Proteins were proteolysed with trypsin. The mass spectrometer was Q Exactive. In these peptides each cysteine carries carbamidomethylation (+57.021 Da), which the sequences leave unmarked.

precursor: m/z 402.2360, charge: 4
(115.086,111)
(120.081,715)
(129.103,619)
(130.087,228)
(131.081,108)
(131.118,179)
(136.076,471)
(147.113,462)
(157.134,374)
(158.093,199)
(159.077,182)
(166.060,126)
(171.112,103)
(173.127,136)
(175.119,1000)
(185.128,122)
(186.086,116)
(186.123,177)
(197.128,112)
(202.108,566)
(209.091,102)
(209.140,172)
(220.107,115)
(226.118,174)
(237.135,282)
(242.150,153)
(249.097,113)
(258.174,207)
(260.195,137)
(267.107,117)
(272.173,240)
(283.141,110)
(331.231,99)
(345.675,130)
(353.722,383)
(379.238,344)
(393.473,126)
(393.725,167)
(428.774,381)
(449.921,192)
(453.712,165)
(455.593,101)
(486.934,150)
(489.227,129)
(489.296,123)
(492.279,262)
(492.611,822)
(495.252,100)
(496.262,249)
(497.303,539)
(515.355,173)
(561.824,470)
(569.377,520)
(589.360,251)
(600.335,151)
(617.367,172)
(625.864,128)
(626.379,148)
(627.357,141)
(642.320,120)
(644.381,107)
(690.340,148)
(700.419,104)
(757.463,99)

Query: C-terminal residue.
Arginine, symbol R.

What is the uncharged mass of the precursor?
Using (m/z − 1.00728) × 4, the mass is 1604.915 Da.

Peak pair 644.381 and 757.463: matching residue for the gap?
That is a gap of 113.082, so it matches leucine or isoleucine (L/I) (residue mass 113.084).

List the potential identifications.
LQNKEHVIEALRR (firm, 99%)

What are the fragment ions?
158.093 -> y1-NH3; 175.119 -> y1; 242.150 -> b2; 258.174 -> y4²⁺; 379.238 -> y6²⁺; 428.774 -> y7²⁺; 455.593 -> y11³⁺; 497.303 -> y8²⁺; 561.824 -> y9²⁺; 617.367 -> y10-NH3²⁺; 625.864 -> y10²⁺; 626.379 -> y5-H2O; 627.357 -> y5-NH3; 644.381 -> y5; 757.463 -> y6